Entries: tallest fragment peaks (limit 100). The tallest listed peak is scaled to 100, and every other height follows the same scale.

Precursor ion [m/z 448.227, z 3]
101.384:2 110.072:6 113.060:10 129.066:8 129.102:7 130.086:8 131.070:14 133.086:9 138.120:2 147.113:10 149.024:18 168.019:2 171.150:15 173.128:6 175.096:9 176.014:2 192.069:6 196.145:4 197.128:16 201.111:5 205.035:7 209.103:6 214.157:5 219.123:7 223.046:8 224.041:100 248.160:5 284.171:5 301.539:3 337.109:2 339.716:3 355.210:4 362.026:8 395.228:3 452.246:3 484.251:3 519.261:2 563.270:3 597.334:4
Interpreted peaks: {"110.072": "imm H", "129.102": "y1-H2O", "130.086": "y1-NH3", "147.113": "y1", "214.157": "a2", "284.171": "y2", "355.210": "y3", "452.246": "b4-H2O", "484.251": "y4", "597.334": "y5"}
Leading candidate: QILDEM(+15.99)LEAHK - probable
Elemental formula: C57H95N15O20S
Cleavages seen: 5 of 10
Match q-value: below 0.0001
Protein: Probable 6-phospho-beta-glucosidase (licH, P46320)
Taxon: Bacillus subtilis
Observed mass: 1341.659 Da

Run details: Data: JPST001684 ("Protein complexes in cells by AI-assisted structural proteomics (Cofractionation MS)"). Sample species: Bacillus subtilis subsp. subtilis str. 168. Experimental condition: strain: 168. Protein cleavage by trypsin. Run on Q Exactive.